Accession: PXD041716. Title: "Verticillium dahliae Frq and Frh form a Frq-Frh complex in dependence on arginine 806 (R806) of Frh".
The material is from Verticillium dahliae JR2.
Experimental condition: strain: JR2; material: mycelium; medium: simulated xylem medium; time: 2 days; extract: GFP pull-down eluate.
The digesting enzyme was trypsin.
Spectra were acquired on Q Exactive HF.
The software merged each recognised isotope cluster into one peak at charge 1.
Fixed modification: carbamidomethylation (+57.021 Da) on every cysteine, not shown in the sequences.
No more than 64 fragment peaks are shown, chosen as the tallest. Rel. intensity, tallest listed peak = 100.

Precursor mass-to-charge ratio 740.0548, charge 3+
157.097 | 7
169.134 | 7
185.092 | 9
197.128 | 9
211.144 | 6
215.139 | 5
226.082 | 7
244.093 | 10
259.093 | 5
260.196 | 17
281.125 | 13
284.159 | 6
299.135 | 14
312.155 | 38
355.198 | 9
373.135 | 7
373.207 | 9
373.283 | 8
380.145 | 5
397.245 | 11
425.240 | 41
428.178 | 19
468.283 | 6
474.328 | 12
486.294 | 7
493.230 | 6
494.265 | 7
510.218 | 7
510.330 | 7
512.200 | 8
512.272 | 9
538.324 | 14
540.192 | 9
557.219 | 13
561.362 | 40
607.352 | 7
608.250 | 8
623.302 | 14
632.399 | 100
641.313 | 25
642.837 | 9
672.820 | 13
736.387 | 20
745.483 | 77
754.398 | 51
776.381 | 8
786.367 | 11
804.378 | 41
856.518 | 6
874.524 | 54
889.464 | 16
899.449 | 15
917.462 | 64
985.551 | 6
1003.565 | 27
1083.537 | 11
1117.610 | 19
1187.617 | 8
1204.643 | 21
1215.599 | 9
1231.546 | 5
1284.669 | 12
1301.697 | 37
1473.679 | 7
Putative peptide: IPVDLSEYPSNEEIASTLLK
Probability correct: 0.99
PTMs: none
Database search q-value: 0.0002
Measured neutral mass: 2217.143 Da
Specificity: one end was not made by the enzyme
Order taken from the database: I1-P2, V3-D4, S6-E7, L19-K20
What each peak is: int. PS-CO at 157.10, int. PV-CO at 169.13, int. PS at 185.09, int. PV at 197.13, b2 at 211.14, int. TL at 215.14, int. NE-H2O at 226.08, int. NE at 244.09, int. EE at 259.09, y2 at 260.20, int. PSN-H2O at 281.13, int. PSN at 299.14, int. PVD at 312.16, int. NEE at 373.14, int. IAST at 373.21, y3 at 373.28, int. SEY at 380.15, a4 at 397.25, b4 at 425.24, int. PSNE at 428.18, y4 at 474.33, int. LSEY at 493.23, a5 at 510.33, int. PVDLS at 512.27, b5 at 538.32, int. PSNEE at 557.22, y5 at 561.36, b6-H2O at 607.35, y6 at 632.40, int. PVDLSE at 641.31, y12-NH3++ at 642.84, b7-H2O at 736.39, y7 at 745.48, b7 at 754.40, y8-H2O at 856.52, y8 at 874.52, a8 at 889.46, b8-H2O at 899.45, b8 at 917.46, y9-H2O at 985.55, y9 at 1003.57, b10-H2O at 1083.54, y10 at 1117.61, y11-NH3 at 1187.62, y11 at 1204.64, b11 at 1215.60, y12-NH3 at 1284.67, y12 at 1301.70, b13 at 1473.68